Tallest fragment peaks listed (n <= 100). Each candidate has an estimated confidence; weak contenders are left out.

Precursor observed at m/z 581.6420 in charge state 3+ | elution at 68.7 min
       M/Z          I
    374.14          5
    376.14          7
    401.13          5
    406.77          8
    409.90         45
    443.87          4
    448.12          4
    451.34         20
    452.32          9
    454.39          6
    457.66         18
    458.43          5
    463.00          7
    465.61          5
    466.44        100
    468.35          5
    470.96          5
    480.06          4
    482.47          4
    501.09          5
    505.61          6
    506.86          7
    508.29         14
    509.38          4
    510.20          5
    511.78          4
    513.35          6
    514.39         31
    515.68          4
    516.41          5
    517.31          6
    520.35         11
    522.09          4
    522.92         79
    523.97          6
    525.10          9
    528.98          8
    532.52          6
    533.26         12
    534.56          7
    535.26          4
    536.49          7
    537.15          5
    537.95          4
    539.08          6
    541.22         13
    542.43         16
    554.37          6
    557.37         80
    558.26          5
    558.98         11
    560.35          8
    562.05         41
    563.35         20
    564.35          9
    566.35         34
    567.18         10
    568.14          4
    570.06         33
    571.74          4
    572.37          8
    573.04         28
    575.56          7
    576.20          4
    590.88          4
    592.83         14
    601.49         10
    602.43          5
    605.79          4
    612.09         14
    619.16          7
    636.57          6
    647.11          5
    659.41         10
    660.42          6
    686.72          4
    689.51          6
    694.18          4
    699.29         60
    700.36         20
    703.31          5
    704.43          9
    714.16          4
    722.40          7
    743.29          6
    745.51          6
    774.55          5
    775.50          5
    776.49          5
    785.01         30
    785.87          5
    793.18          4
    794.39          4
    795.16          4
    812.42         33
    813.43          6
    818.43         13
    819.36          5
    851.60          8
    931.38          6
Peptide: (tmtpro)-ASLQNLLSAS(ph)QAR [fairly high, 90%]; or (tmtpro)-ASLQNLLS(ph)ASQAR [very low, 5%]
The doubt is over which residue is modified.
Mods: a TMTpro tag on the N-terminus and phosphorylation on S10; Theoretical neutral mass: 1741.9049 Da; Precursor error: -0.4 ppm; Matched intensity: 45%; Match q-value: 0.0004; From protein: Fumarylacetoacetase (Fah, P35505); Position in protein: 83-95; Observed mass: 1741.904 Da
Ion assignments for the leading candidate:
ion	m/z
y_3	374.14
y_7++	406.77
b_5++	409.90
b_6++	466.44
y_9++	520.35
b_7++	522.92
y_4	541.22
b_8-H2O++	557.37
b_8++	566.35
b_9-H2O++	592.83
y_6	699.29
b_4	704.43
b_12++	785.01
y_7	812.42
y_7 M+1	813.43
b_5	818.43
b_5 M+1	819.36

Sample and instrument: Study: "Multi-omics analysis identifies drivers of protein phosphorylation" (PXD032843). The sample was prepared from Mus musculus. Urea lysis, reduction/alkylation, Lys-C/trypsin digestion, TMT16plex (heart, kidney) or TMT11plex (liver) labelling with pooled reference channel, Fe-NTA phosphopeptide enrichment; nanoLC on Orbitrap Eclipse/Lumos, SPS-MS3, FAIMS. Recorded for this sample: strain: Collaborative Cross strains (mixed in multiplex); material: kidney; treatment: fasted 6 hours; extract: Fe-NTA phosphopeptide enrichment; multiplexed samples: male and female mice of 58 Collaborative Cross strains plus pooled reference. The protease used was trypsin. Fragmentation was done with CID. Fragment m/z values are accurate only to about 0.5.